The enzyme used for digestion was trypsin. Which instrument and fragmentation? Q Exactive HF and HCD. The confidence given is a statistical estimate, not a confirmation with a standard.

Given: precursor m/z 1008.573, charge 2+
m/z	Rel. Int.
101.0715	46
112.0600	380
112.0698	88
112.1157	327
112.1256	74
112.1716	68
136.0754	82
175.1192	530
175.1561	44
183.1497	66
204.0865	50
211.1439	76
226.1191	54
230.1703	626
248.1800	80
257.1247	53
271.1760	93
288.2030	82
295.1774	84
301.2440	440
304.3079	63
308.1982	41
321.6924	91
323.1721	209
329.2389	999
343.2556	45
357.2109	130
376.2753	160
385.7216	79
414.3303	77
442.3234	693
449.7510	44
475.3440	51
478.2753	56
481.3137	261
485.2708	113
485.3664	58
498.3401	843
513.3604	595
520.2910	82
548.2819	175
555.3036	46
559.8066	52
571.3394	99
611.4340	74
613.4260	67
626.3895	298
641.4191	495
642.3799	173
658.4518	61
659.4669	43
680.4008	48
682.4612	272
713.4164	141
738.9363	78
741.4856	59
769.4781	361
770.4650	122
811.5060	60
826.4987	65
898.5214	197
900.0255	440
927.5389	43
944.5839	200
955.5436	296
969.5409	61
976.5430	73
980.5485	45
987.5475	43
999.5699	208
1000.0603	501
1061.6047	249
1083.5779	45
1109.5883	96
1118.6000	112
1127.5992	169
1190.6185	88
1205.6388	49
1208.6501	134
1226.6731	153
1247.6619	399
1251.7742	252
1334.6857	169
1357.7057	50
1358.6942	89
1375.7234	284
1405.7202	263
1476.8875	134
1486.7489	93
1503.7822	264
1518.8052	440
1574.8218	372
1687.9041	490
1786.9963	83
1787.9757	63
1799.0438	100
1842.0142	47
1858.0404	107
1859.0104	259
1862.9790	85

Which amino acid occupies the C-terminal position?
It is arginine (R).

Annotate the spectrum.
ion	m/z
y1	175.12
y2	288.20
y4	498.34
y6	682.46
y7	811.51
y9	1061.60
y11	1247.66
y12	1375.72
y13	1503.78
y14	1574.82
y15	1687.90
b1	329.24
b2	442.32
b3	513.36
b4	641.42
b5	769.48
b6	826.50
b7	955.54
b8	1118.60
b9	1205.64
b10	1334.69
b11	1405.72
b12	1518.81
b15	1842.01
y2-NH3	271.18
y4-NH3	481.31
y12-H2O	1357.71
y12-NH3	1358.69
y13-NH3	1486.75
a1	301.24
a2	414.33
a3	485.37
a4	613.43
a5	741.49
precursor-H2O++	999.57
precursor-NH3++	1000.06
int IP-CO	183.15
int IP	211.14
int QQ	257.12
immonium Q	101.07
immonium Y	136.08
intact tag	230.17

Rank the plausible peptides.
{"[TMT6plex]-VLAQQGEYSEAIPILR": "99%"}